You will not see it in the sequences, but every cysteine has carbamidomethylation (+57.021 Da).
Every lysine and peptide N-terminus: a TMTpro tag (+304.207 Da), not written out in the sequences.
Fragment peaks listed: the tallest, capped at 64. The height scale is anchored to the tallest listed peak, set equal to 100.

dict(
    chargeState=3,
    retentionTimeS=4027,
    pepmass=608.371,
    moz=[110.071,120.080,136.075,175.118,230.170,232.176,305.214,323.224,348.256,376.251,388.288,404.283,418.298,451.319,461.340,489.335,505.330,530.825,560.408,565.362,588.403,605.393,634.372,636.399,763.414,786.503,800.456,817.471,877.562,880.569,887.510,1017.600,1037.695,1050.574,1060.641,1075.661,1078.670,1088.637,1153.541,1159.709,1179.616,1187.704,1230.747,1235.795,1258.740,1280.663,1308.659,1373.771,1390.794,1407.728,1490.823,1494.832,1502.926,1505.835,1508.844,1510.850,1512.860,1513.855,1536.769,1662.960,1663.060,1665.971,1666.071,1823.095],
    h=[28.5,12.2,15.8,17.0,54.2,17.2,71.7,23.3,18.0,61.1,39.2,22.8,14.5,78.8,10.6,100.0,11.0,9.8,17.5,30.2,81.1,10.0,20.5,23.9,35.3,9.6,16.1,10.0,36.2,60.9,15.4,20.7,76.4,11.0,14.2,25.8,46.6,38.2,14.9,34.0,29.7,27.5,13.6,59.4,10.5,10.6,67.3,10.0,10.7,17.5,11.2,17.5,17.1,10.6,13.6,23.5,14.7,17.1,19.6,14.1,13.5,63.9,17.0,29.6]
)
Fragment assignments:
451.319 y1 +K
565.362 y2 +N
636.399 y3 +A
418.298 b1 +I
1017.600 b6
1088.637 b7 +A
1187.704 b8 +V
1258.740 b9 +A
800.456 b4-NH3
1060.641 a7
1159.709 a8
1230.747 a9
1823.095 parent
305.214 cleaved tag
Interpretation: IRDQLSAVANK, probability 99%
Molecular formula: C67[13C]14H141N19[15N]4O23; Backbone bonds with an ion: 6 of 10; Protein match: COMM domain-containing protein 9 (Commd9, Q8K2Q0); Neutral mass: 1822.091 Da; Order not shown by the fragments: R2-S6

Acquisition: Species sampled: Mus musculus. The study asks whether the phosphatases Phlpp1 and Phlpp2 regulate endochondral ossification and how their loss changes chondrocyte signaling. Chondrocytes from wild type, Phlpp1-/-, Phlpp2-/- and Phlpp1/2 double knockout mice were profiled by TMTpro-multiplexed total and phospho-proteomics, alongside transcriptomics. Sample conditions: material: chondrocytes; extract: total protein (unenriched); fraction: 12. Peptides were generated by digestion with trypsin. MS used: Orbitrap Fusion Lumos.